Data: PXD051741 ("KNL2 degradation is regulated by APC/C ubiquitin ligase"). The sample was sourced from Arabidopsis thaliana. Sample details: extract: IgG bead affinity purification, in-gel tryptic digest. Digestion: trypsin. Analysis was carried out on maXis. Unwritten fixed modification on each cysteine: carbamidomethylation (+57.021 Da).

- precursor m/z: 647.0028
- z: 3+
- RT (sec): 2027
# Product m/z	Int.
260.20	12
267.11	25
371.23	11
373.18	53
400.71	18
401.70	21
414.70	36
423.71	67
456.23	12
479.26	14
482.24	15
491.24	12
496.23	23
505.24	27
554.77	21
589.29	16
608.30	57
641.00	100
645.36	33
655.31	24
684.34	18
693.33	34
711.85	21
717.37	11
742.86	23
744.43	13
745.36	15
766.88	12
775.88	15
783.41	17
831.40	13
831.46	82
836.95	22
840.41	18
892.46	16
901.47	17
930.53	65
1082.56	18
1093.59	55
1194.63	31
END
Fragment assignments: {"641.00": "precursor-H2O+++", "831.46": "y7", "423.71": "b7++", "930.53": "y8", "608.30": "b5", "1093.59": "y9", "373.18": "b6++", "414.70": "b7-H2O++", "1194.63": "y10", "505.24": "b8++", "267.11": "b2", "655.31": "b11++", "496.23": "b8-H2O++", "836.95": "y14++", "711.85": "b12++", "554.77": "b9++", "840.41": "b14++", "901.47": "y15++", "892.46": "y15-H2O++", "589.29": "b10-H2O++", "745.36": "b6", "775.88": "b13++", "479.26": "b4", "744.43": "y6", "831.40": "b14-H2O++", "766.88": "b13-H2O++", "260.20": "y2", "371.23": "y3-H2O", "717.37": "a6"}
Candidate: HELVEHTYVSNLQEIK - 0.99
Calculated mass: 1937.9847 Da
From protein: L-galactono-1,4-lactone dehydrogenase, mitochondrial (GLDH, Q9SU56)
Measured neutral mass: 1937.987 Da
Residues the ladder does not order: L3-V4, I15-K16
Probably co-isolated: LVEGLVLDHGSR (2+, m/z 647.86): y4 456.23, y6 684.34, y7 783.41, y10 1082.56